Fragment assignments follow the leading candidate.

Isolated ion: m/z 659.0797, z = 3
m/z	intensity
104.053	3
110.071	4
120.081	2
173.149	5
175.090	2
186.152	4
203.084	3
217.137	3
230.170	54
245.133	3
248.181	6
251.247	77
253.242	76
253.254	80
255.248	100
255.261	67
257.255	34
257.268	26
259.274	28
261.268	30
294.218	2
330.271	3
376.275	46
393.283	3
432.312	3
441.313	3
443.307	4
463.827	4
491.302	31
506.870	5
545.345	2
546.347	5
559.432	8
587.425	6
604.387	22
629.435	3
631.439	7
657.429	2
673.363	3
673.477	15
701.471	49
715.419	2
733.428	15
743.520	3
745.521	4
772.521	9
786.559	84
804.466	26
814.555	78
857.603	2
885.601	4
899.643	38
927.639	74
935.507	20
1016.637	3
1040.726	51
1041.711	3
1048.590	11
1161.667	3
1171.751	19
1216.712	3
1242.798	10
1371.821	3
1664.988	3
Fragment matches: 376.275 y1; 491.302 y2; 604.387 y3; 733.428 y4; 804.466 y5; 935.507 y6; 1048.590 y7; 1161.667 y8; 587.425 b1; 294.218 b1++; 701.471 b2; 814.555 b3; 927.639 b4; 1040.726 b5; 1242.798 b7; 715.419 y4-H2O; 559.432 a1; 673.477 a2; 786.559 a3; 899.643 a4; 175.090 int. MA-CO; 203.084 int. MA; 217.137 int. LM-CO; 245.133 int. LM; 104.053 Imm-M; 230.170 tag ion
Hits:
* [TMT6plex]-K[TMT6plex]NLLLMAEIDK[TMT6plex], probability 0.99
Modified residues: a TMT 6/10/11-plex tag on the N-terminus, a TMT 6/10/11-plex tag on K1 and a TMT 6/10/11-plex tag on K11
Formula: C81[13C]12H162N17[15N]3O23S
Theoretical neutral mass: 1974.2156 Da
Backbone bonds with an ion: 10 of 10
Measured neutral mass: 1974.217 Da
Residues whose order the peaks leave open: none

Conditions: Taxon: Mytilus galloprovincialis. Sample details: material: oocytes; multiplexed conditions: seawater control, DMSO 1.5 M, ethylene glycol 1.5 M, each cryoprotectant with flash freezing or monitored slow freezing; fraction: 7. The proteins had been digested by trypsin. The experiment used LTQ Orbitrap Elite as its mass spectrometer.